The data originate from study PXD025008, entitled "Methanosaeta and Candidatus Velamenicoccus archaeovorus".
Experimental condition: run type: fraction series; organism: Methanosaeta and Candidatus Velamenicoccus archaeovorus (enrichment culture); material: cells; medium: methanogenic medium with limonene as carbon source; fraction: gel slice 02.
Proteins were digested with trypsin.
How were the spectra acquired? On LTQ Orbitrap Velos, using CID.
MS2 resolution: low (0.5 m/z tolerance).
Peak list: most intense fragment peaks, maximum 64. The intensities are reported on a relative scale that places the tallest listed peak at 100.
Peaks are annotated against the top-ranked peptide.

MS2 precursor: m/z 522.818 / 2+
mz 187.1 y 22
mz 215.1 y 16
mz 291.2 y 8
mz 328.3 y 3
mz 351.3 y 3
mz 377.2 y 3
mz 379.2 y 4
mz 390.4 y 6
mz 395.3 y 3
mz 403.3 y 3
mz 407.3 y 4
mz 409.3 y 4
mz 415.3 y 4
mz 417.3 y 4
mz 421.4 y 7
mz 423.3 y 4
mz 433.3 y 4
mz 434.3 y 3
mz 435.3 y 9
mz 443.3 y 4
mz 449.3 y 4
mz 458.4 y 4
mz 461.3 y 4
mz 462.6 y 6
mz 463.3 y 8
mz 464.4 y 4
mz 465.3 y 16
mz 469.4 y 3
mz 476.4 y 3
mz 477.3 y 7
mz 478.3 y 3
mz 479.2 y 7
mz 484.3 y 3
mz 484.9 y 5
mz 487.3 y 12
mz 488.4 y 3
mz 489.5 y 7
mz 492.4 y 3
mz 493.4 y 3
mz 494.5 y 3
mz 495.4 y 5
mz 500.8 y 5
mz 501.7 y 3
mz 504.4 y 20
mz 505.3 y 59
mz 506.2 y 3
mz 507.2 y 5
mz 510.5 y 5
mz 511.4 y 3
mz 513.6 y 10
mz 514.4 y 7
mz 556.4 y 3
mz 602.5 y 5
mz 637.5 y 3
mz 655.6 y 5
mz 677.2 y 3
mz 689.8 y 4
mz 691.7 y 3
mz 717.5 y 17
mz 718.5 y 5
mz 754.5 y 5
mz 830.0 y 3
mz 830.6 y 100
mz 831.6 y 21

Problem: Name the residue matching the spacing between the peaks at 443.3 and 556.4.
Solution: The gap amounts to 113.1; the matching residue is leucine or isoleucine (L/I) at residue mass 113.1.

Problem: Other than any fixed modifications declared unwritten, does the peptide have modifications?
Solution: No reportable modification.

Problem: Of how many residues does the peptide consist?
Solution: Peptide length = 10 residues.

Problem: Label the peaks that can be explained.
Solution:
  291.2 y3
  390.4 y4
  489.5 y5
  602.5 y6
  717.5 y7
  830.6 y8
  215.1 b2
  328.3 b3
  443.3 b4
  556.4 b5
  655.6 b6
  754.5 b7
  637.5 b6-H2O
  415.3 a4
  187.1 a2 or y2-NH3
  513.6 precursor-H2O^2+
  718.5 y7 M+1
  831.6 y8 M+1

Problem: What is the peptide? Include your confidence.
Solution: TILDLVVSGK [confident]

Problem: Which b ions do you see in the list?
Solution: b2, b3, b4, b5, b6 and b7.

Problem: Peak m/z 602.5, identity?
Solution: The peak at m/z 602.5 is y6: the last 6 residues (LVVSGK), charge 1+.

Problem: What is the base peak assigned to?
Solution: m/z 830.6 corresponds to y8, i.e. the last 8 residues (LDLVVSGK), charge 1+.

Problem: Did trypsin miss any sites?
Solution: No missed cleavages.